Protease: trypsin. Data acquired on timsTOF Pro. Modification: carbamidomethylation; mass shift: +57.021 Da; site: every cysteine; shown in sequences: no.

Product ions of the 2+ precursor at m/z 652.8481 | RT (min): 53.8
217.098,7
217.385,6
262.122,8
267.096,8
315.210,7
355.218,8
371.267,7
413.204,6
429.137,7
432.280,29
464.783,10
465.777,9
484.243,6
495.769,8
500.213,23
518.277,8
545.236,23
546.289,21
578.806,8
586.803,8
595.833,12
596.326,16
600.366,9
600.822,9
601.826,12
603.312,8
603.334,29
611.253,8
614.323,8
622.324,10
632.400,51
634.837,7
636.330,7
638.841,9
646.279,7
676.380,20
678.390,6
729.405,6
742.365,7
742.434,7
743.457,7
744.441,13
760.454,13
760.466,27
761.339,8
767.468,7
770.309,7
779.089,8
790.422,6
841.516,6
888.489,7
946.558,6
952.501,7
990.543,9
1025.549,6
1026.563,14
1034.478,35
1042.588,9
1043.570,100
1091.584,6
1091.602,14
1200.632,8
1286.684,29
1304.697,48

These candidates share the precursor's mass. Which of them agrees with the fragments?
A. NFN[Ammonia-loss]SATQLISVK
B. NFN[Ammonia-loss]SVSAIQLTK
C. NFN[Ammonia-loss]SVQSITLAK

Answer: C
Number of matched b and y ions: 4 for A, 6 for B and 8 for C.

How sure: probable, 90%
Fragment annotation:
* 432.280 = y4
* 632.400 = y6
* 760.454 = y7
* 946.558 = y9
* 1043.570 = y10
* 595.833 = y11²⁺
* 262.122 = b2
* 545.236 = b5
* 742.434 = y7-H2O
* 841.516 = y8-H2O
* 464.783 = y9-H2O²⁺
* 1025.549 = y10-H2O
* 1026.563 = y10-NH3
* 429.137 = b4-NH3